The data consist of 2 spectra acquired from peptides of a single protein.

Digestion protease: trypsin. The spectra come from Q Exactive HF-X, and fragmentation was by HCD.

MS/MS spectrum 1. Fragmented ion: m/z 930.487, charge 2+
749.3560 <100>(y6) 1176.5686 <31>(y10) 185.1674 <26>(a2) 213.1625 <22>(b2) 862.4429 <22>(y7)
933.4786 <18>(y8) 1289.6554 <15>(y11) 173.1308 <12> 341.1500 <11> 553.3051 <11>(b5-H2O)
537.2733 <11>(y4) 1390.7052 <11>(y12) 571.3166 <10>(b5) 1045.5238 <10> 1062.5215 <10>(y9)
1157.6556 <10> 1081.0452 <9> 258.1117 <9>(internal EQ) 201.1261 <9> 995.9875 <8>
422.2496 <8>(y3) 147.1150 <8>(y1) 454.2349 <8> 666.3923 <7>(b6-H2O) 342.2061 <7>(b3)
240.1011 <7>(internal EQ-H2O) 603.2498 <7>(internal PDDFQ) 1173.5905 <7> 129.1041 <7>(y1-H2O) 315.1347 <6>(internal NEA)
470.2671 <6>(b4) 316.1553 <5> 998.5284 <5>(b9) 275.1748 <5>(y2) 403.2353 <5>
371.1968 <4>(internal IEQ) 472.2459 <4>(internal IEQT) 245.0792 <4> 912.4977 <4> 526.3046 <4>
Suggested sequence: VIEQTINEALPDDFQK
Confidence: 0.99

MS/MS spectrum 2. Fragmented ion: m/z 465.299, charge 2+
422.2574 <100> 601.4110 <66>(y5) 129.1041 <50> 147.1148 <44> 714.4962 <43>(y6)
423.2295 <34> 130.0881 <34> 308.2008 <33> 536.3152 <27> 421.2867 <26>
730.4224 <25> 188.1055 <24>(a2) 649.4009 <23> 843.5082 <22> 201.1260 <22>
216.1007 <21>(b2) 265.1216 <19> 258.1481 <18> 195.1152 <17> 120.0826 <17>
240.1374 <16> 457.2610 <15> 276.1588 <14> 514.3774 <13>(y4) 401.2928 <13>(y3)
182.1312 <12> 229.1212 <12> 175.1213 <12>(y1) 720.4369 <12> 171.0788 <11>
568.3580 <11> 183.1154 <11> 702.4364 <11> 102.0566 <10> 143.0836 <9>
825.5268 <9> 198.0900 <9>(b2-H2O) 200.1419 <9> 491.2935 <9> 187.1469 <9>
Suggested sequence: NTLSLLLR
Confidence: 0.99

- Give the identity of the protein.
  Acetyl-coenzyme A carboxylase carboxyl transferase subunit beta (accD, A0AAW9K127, Carnobacterium maltaromaticum).

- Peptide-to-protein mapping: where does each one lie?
  VIEQTINEALPDDFQK (238-253), NTLSLLLR (274-281).

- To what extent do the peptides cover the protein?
  They cover 24 of 283 residues (8%).